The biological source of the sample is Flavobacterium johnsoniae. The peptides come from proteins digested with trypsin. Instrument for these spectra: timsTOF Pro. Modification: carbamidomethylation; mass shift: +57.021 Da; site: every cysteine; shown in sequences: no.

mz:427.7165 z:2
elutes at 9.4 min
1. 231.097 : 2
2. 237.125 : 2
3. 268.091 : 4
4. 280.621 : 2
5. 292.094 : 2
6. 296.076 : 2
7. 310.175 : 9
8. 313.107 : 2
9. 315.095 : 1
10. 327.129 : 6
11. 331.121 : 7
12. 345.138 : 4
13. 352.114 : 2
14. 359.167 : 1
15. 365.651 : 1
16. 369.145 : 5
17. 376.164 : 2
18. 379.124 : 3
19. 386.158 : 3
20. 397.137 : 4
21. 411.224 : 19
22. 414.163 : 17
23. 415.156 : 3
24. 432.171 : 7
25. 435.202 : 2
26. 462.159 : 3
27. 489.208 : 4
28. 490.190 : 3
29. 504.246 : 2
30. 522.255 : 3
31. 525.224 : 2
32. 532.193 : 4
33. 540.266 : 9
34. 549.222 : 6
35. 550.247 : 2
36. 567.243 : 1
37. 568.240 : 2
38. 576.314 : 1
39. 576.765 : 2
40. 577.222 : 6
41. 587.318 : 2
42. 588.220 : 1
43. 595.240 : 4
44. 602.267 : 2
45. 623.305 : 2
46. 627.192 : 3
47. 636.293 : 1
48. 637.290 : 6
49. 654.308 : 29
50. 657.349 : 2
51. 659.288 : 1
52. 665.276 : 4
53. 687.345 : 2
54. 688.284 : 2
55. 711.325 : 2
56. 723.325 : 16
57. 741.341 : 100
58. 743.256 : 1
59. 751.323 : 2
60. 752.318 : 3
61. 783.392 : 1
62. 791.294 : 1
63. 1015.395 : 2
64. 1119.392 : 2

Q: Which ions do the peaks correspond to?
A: 310.175: y2 +YK, 411.224: y3 +T, 540.266: y4 +E, 654.308: y5 +N, 741.341: y6 +S, 522.255: y4-H2O, 636.293: y5-H2O, 723.325: y6-H2O, 231.097: internal ET, 327.129: internal NET-H2O, 345.138: internal NET, 432.171: internal SNET

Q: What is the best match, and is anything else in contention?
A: ISNETYK (confidence 99%)